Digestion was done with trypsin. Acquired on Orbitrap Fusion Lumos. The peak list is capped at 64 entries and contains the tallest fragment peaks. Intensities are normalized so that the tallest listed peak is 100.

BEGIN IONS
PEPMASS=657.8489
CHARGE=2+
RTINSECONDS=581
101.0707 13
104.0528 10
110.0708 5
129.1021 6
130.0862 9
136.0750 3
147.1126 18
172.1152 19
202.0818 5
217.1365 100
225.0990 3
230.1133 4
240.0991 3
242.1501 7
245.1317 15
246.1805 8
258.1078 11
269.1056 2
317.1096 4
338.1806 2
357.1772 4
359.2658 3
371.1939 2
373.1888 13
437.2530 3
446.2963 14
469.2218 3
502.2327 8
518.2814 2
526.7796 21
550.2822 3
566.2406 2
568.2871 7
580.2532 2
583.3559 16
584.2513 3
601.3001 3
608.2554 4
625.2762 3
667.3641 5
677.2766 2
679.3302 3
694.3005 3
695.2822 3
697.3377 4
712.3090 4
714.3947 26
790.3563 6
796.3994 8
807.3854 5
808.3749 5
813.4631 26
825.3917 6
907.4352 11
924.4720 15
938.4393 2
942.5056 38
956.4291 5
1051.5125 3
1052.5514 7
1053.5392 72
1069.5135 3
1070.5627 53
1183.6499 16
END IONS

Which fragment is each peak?
101.07 imm(Q)
104.05 imm(M)
110.07 imm(H)
129.10 y1-18
130.09 y1-17
147.11 y1
217.14 a2
225.10 internal-HS
230.11 internal-QE-28
240.10 internal-QE-18
242.15 internal-IQ
245.13 b2
246.18 y2
258.11 internal-QE
269.11 internal-MH
338.18 internal-HSL
357.18 internal-QEV
359.27 y3
371.19 internal-IQE
373.19 b3
437.25 internal-HSLV
446.30 y4
469.22 internal-MHSL
502.23 b4
526.78 y9-18(2+)
583.36 y5
601.30 b5
714.39 y6
813.46 y7
942.51 y8
956.43 b8
1051.51 b9-18
1052.55 y9-18
1053.54 y9-17
1069.51 b9
1070.56 y9
1183.65 y10

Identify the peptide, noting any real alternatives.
{"MIQEVMHSLVK": "high, 99%"}

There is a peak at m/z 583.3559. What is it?
Ion y5 is the peak at m/z 583.3559: the last 5 residues (HSLVK), charge 1+.